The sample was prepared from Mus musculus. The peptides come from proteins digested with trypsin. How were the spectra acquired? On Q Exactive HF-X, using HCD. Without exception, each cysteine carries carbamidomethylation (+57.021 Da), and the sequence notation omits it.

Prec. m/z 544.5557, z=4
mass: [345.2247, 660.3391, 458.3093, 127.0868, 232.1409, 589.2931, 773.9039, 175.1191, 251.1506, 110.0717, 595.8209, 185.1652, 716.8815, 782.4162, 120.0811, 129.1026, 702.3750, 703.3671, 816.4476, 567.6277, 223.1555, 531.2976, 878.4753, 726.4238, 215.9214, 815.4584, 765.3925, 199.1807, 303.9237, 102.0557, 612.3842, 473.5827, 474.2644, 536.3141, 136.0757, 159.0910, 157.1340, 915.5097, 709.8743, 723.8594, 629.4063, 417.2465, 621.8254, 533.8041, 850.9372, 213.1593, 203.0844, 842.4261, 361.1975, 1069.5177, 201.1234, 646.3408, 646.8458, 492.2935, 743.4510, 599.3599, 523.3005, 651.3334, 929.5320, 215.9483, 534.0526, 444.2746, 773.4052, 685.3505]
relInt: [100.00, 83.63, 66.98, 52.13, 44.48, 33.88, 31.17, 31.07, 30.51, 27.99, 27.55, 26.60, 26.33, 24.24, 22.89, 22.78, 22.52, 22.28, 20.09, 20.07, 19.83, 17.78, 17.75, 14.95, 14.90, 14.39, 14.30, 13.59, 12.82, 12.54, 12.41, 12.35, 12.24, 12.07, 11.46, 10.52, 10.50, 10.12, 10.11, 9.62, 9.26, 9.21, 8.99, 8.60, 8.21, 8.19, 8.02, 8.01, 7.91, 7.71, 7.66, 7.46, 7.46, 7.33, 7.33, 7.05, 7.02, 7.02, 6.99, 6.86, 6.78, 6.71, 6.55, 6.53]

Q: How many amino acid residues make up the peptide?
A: Its length is 18 residues.

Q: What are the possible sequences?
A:
#1 HLQLAIRNDEELNK(carb)LLGR, 90%

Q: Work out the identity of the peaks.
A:
immonium E	102.06
immonium H	110.07
y1	175.12
a2	223.16
y2	232.14
b2	251.15
y3	345.22
b3-H2O	361.20
y4	458.31
b4	492.29
b9 2+	531.30
b10 2+	595.82
y5-NH3	612.38
y5	629.41
b11-H2O 2+	651.33
b11 2+	660.34
b12 2+	716.88
y6-NH3	726.42
y6	743.45
b13-NH3 2+	765.39
b13 2+	773.90
b14-NH3 2+	850.94
b8-NH3	929.53

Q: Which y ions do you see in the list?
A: y1, y2, y3, y4, y5 and y6.

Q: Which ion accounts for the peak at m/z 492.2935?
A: Ion: b4. m/z: 492.2935. Corresponds to the first 4 residues (HLQL), charge 1+.

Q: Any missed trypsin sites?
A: Number missed: 1, directly after R7.